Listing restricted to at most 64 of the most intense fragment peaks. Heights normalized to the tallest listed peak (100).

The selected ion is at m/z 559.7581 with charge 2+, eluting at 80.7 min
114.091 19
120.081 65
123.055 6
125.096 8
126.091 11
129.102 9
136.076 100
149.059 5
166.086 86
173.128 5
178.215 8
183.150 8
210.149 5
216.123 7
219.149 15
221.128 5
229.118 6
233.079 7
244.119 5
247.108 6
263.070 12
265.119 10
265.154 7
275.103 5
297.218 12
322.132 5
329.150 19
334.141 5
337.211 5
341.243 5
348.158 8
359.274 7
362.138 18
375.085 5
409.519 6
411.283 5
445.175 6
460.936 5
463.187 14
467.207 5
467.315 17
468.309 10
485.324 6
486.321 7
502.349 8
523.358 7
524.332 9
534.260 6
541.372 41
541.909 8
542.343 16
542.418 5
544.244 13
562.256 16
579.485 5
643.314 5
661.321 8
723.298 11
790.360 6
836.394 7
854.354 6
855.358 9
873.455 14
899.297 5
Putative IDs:
  TVM[+15.9949]DVVEYF (99%)
Modified residues: oxidation on M3; Formula: C51H75N9O17S; Monoisotopic mass: 1117.5002 Da; Intensity explained: 49%; Protein match: Sterile alpha motif domain-containing protein 1 (SAMD1, Q6SPF0); Protein positions: 463-471; Order not shown by the fragments: T1-M3
Annotated peaks:
114.091 19 ?
120.081 65 immonium F
123.055 6 ?
125.096 8 ?
126.091 11 ?
129.102 9 ?
136.076 100 immonium Y
149.059 5 ?
166.086 86 y1
173.128 5 a2
178.215 8 ?
183.150 8 ?
210.149 5 ?
216.123 7 ?
219.149 15 ?
221.128 5 ?
229.118 6 internal VE
233.079 7 ?
244.119 5 ?
247.108 6 ?
263.070 12 internal M[+15.9949]D
265.119 10 ?
265.154 7 ?
275.103 5 ?
297.218 12 ?
322.132 5 ?
329.150 19 y2
334.141 5 ?
337.211 5 ?
341.243 5 ?
348.158 8 b3
359.274 7 ?
362.138 18 internal VM[+15.9949]D
375.085 5 ?
409.519 6 ?
411.283 5 ?
445.175 6 b4-H2O
460.936 5 ?
463.187 14 b4
467.207 5 ?
467.315 17 ?
468.309 10 ?
485.324 6 ?
486.321 7 ?
502.349 8 ?
523.358 7 ?
524.332 9 ?
534.260 6 a5
541.372 41 ?
541.909 8 ?
542.343 16 ?
542.418 5 ?
544.244 13 b5-H2O
562.256 16 b5
579.485 5 ?
643.314 5 b6-H2O
661.321 8 b6
723.298 11 ?
790.360 6 b7
836.394 7 ?
854.354 6 ?
855.358 9 ?
873.455 14 ?
899.297 5 ?

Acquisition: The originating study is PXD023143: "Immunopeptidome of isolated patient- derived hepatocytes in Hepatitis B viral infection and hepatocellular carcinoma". The sample derives from Homo sapiens. Experimental condition: extract: HLA-I bound peptides (immunoprecipitation). Measurement was carried out with no protease digestion. The measurements used Orbitrap Fusion Lumos as the mass spectrometer and HCD for fragmentation.